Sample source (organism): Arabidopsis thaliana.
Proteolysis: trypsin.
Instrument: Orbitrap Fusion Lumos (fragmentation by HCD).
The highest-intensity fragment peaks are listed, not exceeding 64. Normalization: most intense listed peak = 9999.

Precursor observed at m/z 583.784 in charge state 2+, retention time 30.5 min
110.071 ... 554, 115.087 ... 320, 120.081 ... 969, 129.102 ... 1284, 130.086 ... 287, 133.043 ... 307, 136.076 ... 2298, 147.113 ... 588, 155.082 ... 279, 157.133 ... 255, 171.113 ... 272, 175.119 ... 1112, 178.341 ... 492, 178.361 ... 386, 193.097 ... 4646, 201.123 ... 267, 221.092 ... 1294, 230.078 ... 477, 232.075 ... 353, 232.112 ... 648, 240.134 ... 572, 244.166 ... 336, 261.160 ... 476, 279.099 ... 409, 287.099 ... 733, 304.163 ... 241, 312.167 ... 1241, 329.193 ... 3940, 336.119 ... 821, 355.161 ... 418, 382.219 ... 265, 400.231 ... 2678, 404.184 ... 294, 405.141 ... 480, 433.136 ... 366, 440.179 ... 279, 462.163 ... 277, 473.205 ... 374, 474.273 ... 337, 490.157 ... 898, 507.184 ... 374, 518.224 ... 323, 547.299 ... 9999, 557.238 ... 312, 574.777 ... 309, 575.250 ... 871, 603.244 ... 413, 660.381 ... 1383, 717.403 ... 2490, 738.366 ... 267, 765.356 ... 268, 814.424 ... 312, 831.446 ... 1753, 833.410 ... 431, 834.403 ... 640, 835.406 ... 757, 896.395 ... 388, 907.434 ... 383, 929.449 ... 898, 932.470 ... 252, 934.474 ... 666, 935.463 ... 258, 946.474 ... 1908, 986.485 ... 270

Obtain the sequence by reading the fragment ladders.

The precursor appears at m/z 583.784 with charge 2+; its neutral mass is 1165.553 Da.

y ions, from the C-terminus, starting at water plus a proton (19.018):
y1 175.119: +156.101 = R
y3 329.193: +154.074 = a gap consistent with G + P
y4 400.231: +71.038 = A
y5 547.299: +147.068 = F
y6 660.381: +113.082 = L/I
y7 717.403: +57.022 = G
y8 831.446: +114.043 = N
y9 946.474: +115.028 = D
End of the y ladder to MH+: 220.09 = a gap consistent with G + Y

b ions: N-terminus first, starting mass one proton (1.007):
b2 221.092: +220.085 = a gap consistent with G + Y
b3 336.119: +115.027 = D
b5 507.184: +171.065 = a gap consistent with G + N

Reading, N- to C-terminus: (220.085 Da)DNGLFA(154.074 Da)R (unresolved stretches are given as masses). Mass does not tell L from I, so L stands for either.

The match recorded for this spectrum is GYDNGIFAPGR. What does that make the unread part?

GY weighs 220.085, for the gap of 220.085.
PG weighs 154.074, for the gap of 154.074.
Peptide mass: 1165.552 Da (calculated).

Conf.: 99%
Interpreted peaks: {"imm. F": 120.081, "imm. Y": 136.076, "int(PG)": 155.082, "int(GI)": 171.113, "y1": 175.119, "a2": 193.097, "b2": 221.092, "int(DN)": 230.078, "int(IF)": 261.160, "int(YD)": 279.099, "int(DNG)": 287.099, "y3-NH3": 312.167, "y3": 329.193, "b3": 336.119, "y4-H2O": 382.219, "y4": 400.231, "b4-NH3": 433.136, "b5-NH3": 490.157, "b5": 507.184, "y5": 547.299, "precursor-H2O++": 574.777, "b6-NH3": 603.244, "y6": 660.381, "y7": 717.403, "y8-NH3": 814.424, "y8": 831.446, "y9-NH3": 929.449, "y9": 946.474}